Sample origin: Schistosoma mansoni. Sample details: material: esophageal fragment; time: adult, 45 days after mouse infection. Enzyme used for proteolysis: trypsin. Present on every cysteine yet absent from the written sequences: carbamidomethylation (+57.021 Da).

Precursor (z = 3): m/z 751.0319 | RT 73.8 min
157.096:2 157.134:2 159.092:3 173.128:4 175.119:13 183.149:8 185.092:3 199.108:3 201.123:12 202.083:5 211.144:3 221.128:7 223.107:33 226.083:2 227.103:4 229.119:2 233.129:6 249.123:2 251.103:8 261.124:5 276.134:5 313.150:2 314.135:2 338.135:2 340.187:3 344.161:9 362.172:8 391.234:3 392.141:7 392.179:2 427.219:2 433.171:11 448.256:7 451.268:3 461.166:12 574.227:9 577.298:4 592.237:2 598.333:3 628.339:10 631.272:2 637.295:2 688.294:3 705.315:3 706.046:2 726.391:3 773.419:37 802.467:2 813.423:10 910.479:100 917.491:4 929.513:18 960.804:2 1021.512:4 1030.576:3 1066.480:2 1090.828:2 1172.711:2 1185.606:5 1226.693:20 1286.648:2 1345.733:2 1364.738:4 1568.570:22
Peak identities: y1 +R (175.12) | y3 +YL (451.27) | y4 +F (598.33) | y5 +Q (726.39) | y6 +S (813.42) | y7 +P (910.48) | y9 +FQ (1185.61) | y10 +T (1286.65) | b5 (592.24) | b6 +L (705.32) | b9 +PYT (1066.48) | y8-NH3 (1021.51) | b2-H2O (226.08) | b5-H2O (574.23) | b6-NH3 (688.29) | internal QPS (313.15) | internal PYT-H2O (344.16) | internal PYT (362.17) | internal PYTFQ (637.30)
Rank 1: ENSNFLPYTFQPSQFYLR (almost certain, 99%)
Modifications: none | Formula: C106H147N25O30 | Monoisotopic mass: 2250.0746 Da | Explained intensity: 38% | Bonds covered: 10 of 17 | Observed mass: 2250.074 Da | Stretches of unproven order: E1-F5, P7-Y8, F10-Q11, Y16-L17
Probable second peptide in the scan: SYSPELIVHPVLDGILAEATK (3+), giving b2 (251.10) | b3 (338.14) | y8 (802.47) | y9 (917.49) | y10 (1030.58) | y12 (1226.69)